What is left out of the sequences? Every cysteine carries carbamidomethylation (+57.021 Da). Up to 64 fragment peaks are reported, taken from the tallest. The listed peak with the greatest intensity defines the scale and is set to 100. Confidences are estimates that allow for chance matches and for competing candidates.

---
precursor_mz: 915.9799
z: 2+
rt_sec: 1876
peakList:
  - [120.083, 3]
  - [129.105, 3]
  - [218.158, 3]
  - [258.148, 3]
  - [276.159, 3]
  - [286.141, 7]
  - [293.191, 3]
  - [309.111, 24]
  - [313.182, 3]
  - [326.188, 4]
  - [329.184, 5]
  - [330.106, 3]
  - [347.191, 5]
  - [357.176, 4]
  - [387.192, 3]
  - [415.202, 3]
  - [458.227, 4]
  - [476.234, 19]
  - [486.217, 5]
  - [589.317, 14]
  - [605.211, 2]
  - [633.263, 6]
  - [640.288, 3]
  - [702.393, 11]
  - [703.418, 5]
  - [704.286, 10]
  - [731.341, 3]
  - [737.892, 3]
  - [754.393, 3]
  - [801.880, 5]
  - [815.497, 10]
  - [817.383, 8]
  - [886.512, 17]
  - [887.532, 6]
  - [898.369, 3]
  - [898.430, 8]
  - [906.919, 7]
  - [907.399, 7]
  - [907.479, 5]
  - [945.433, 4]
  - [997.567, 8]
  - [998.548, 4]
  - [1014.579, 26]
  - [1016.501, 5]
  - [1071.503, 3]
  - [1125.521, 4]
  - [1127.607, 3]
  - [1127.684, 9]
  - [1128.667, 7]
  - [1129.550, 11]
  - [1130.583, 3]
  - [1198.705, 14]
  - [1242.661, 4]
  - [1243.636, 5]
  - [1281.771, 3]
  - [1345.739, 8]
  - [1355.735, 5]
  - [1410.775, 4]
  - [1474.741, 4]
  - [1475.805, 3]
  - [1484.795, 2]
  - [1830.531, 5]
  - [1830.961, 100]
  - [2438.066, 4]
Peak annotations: a3 at 258.148 | b3 at 286.141 | y3-H2O at 329.184 | y3 at 347.191 | b4 at 357.176 | y4-H2O at 458.227 | y4 at 476.234 | b5 at 486.217 | y5 at 589.317 | b6 at 633.263 | b7-CH4SO at 640.288 | y6 at 702.393 | b7 at 704.286 | y13 2+ at 737.892 | y7 at 815.497 | b8 at 817.383 | y8 at 886.512 | prec-NH3 2+ at 907.479 | b9 at 945.433 | y9-NH3 at 997.567 | y9 at 1014.579 | y10 at 1127.684 | b11 at 1129.550 | y11 at 1198.705 | b12 at 1242.661 | y12 at 1345.739 | b13 at 1355.735 | y13-CH4SO at 1410.775 | b14 at 1484.795
Best candidate: ADVAEM(+15.99)AIQALLIEEAK (confidence 99%)
PTMs: oxidation on M6
Molecular formula: C79H135N19O28S
Calculated monoisotopic mass: 1829.9445 Da
Error: +0.4 ppm
Matched intensity: 48%
Bonds covered: 12 of 16
Residues whose order the peaks leave open: A1-V3, E15-K17

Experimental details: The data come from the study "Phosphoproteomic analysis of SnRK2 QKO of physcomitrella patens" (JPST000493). Sample details: organism: Physcomitrella patens. The sample was digested using trypsin. The measurements were made on TripleTOF 5600.